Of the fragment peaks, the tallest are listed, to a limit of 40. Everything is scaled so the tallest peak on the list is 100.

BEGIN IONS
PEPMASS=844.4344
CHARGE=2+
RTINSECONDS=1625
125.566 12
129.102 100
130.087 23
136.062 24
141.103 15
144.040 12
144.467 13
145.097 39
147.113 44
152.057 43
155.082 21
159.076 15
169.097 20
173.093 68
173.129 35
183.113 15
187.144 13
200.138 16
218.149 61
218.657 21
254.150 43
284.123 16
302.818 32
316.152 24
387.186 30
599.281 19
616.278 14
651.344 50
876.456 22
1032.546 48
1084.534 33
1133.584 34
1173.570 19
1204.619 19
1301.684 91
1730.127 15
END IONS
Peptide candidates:
1. ATVDPATGVGRTGSAEAK (90%)
Elemental formula: C69H118N22O27
Calculated monoisotopic mass: 1686.8537 Da
Precursor error: +0.3 ppm
Backbone bonds with an ion: 8 of 17
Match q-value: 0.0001
Neutral mass: 1686.854 Da
Termini: one end was not made by the enzyme
Order not fixed by the main ion series: A1-T2, V3-D4, G8-V9, G10-E16
Marked peaks: 129.10 (y1-H2O); 130.09 (y1-NH3); 141.10 (int(PA-CO)); 145.10 (a2); 147.11 (y1); 155.08 (b2-H2O); 159.08 (int(TG)); 169.10 (int(PA)); 173.09 (b2); 200.14 (y2-H2O); 218.15 (y2); 254.15 (b3-H2O); 284.12 (int(DPA)); 316.15 (int(TVD)); 387.19 (b4); 651.34 (y14(2+)); 876.46 (y9); 1032.55 (y11); 1133.58 (y12); 1204.62 (y13); 1301.68 (y14)

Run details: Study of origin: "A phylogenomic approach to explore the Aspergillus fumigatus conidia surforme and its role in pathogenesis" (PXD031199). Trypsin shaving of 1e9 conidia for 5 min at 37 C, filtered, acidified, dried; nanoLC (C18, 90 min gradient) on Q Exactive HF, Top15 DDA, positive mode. Recorded for this sample: material: conidial surface peptides (trypsin shaving); medium: potato dextrose agar. The sample was digested using trypsin. These spectra were measured on Q Exactive HF.